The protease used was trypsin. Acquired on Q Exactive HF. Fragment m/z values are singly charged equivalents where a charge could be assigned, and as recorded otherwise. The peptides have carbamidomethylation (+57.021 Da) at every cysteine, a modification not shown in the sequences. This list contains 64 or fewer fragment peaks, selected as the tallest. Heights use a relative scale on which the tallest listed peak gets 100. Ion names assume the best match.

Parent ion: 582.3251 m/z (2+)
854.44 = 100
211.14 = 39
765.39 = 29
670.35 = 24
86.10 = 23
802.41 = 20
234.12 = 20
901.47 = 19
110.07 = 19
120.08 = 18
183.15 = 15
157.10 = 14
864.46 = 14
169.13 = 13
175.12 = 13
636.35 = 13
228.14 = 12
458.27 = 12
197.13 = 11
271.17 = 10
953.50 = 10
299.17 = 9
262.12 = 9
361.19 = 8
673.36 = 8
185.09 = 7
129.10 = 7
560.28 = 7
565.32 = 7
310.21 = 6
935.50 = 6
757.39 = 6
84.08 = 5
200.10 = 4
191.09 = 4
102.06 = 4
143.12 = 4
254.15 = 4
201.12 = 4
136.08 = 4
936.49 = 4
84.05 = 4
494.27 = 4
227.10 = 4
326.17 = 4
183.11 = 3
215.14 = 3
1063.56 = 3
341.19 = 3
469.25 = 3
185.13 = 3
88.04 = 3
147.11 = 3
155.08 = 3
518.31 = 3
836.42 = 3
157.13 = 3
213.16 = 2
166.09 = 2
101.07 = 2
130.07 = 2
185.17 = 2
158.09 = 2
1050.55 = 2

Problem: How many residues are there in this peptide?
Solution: Residue count: 11.

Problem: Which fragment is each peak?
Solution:
y1 +R	175.12
y4 +SVP	458.27
y6 +PD	670.35
y7 +S	757.39
y8 +P	854.44
y9 +V	953.50
b2 +LP	211.14
b3 +V	310.21
y1-17	158.09
y8-18	836.42
y9-18	935.50
y9-17	936.49
a2	183.15
int. PS-28	157.10
int. PV-28	169.13
int. PS	185.09
int. PV	197.13
immonium L/I	86.10
immonium D	88.04

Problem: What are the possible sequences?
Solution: LPVPSPDSVPR
Certainty: high, 99%